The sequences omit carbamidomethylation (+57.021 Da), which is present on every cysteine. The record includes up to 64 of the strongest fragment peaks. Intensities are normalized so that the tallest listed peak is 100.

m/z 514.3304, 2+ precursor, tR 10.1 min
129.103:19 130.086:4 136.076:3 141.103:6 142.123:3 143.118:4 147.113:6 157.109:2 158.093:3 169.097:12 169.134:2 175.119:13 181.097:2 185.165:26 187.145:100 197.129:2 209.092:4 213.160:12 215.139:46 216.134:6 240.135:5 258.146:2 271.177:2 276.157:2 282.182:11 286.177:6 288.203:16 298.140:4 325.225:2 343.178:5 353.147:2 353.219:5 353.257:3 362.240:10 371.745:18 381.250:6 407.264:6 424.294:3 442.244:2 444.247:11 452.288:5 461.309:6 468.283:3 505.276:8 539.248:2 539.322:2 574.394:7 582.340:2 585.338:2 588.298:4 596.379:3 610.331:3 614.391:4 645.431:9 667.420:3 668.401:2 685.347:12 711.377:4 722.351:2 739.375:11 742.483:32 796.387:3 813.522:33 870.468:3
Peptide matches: {"TIAPALVSKK": "99%"}
Modifications: none
Formula: C47H86N12O13
Matched intensity: 71%
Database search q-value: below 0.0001
Source protein: Alpha-enolase (ENO1, P06733)
Species: Homo sapiens
Observed mass: 1026.646 Da
Stretches of unproven order: T1-I2, S8-K9
Peak identities:
a2	187.15
b2	215.14
y8	813.52
y7	742.48
internal LV-CO	185.17
y1-H2O	129.10
y7²⁺	371.75
internal AP	169.10
internal LV	213.16
internal IAP	282.18
y3	362.24
y6	645.43
y5	574.39
y4	461.31
y1	147.11
internal AP-CO	141.10
internal SK	216.13
y8²⁺	407.26
internal PALV	381.25
b3	286.18
internal APA	240.14
internal IAPA	353.22
y1-NH3	130.09
internal PALVSK	596.38
internal PALVS	468.28
b2-H2O	197.13

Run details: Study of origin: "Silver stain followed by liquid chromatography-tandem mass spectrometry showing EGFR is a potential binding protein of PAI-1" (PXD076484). The biological source of the sample is Homo sapiens. Conditions of this sample: strain: Panc-1; material: pancreatic ductal adenocarcinoma cells; treatment: pull-down with bait Flag-PAI-1; extract: anti-Flag immunoprecipitate. The peptides come from proteins digested with trypsin. Recorded with HCD fragmentation (instrument: Q Exactive Plus).